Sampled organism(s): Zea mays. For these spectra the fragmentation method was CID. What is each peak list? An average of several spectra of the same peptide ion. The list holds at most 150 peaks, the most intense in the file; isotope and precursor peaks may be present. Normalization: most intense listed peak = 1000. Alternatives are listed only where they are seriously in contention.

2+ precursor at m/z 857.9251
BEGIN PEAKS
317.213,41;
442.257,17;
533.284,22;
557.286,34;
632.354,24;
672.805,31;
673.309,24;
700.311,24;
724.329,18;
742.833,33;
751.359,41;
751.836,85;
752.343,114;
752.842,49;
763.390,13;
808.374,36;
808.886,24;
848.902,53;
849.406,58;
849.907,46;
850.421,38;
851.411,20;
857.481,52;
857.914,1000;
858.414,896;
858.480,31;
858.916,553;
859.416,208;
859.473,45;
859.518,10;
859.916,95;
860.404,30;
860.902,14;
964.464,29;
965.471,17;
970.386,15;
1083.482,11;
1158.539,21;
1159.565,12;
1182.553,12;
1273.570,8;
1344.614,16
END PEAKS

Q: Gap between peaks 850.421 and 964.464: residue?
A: Spacing 114.043 -> asparagine (N), residue mass 114.043.

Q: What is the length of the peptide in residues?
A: The peptide is 17 residues long.

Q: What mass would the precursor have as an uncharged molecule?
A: Mass (neutral) 1713.836 Da, computed as (m/z − 1.00728) × 2.

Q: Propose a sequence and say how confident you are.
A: VIGTADGHNSMVTDAVK (confidence 99%)

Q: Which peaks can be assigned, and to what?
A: y3 (317.213) | y5 (533.284) | y6 (632.354) | y7 (763.390) | y8 (850.421) | y9 (964.464) | y11 (1158.539) | y12 (1273.570) | y13 (1344.614) | y13++ (672.805) | y15++ (751.836) | y16++ (808.374) | b5 (442.257) | b6 (557.286) | b8 (751.359) | b11 (1083.482) | b12 (1182.553) | y15-H2O++ (742.833) | p-H2O++ (848.902) | p++ (857.914) | y13++ M+1 (673.309) | y15++ M+1 (752.343) | y15++ M+2 (752.842) | y16++ M+1 (808.886) | p-H2O++ M+1 (849.406) | p-H2O++ M+2 (849.907) | y8 M+1 (851.411) | p++ M+1 (858.414) | p++ M+2 (858.916) | p++ M+3 (859.416) | y9 M+1 (965.471)